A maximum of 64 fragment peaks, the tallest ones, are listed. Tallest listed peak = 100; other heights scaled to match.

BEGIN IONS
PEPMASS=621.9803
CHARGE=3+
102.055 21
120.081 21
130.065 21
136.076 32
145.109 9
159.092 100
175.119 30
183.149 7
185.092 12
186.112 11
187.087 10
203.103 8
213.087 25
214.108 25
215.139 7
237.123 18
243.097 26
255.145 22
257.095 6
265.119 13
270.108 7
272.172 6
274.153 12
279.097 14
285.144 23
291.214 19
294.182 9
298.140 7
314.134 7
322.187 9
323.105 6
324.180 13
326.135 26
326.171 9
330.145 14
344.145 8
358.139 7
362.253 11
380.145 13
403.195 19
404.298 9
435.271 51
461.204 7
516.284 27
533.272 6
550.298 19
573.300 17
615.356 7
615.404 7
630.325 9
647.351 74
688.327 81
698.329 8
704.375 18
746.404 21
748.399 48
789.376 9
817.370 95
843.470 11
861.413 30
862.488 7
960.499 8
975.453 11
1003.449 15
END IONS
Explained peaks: y1 +R (175.12) | y2 +F (322.19) | y3 +L (435.27) | y4 +D (550.30) | y5 +P (647.35) | y5²⁺ (324.18) | y6 +T (748.40) | b1 +(+144.10)-E (274.15) | b2 +E (403.20) | b3 +L (516.28) | b4 +G (573.30) | b5 +D (688.33) | b6 +E (817.37) | b7 +W (1003.45) | y4-NH3 (533.27) | y5-NH3 (630.33) | y7-H2O (843.47) | a6 (789.38) | a7 (975.45) | int PD-CO (185.09) | int PD (213.09) | int LT (215.14) | int TPD (314.13) | int PDL (326.17) | imm(E) (102.06) | imm(F) (120.08) | imm(W) (159.09) | cleaved tag (145.11)
Peptide: (+144.10)-EELGDEWLTPDLFR
Probability correct: 0.99
Mods: an iTRAQ 4-plex tag on the N-terminus; Calculated mass: 1862.9172 Da; Mass error: +1.0 ppm; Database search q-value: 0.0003; From protein: Deoxyribose-phosphate aldolase (Dera, Q91YP3); Position in protein: 274-287; Taxon: Mus musculus; Order taken from the database: none

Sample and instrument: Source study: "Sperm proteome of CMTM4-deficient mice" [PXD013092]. This sample is of Mus musculus origin. Conditions of this sample: material: sperm; itraq mix: Cmtm4 knockout and wild type. Proteins were subjected to digestion with trypsin. Instrument for these spectra: Q Exactive.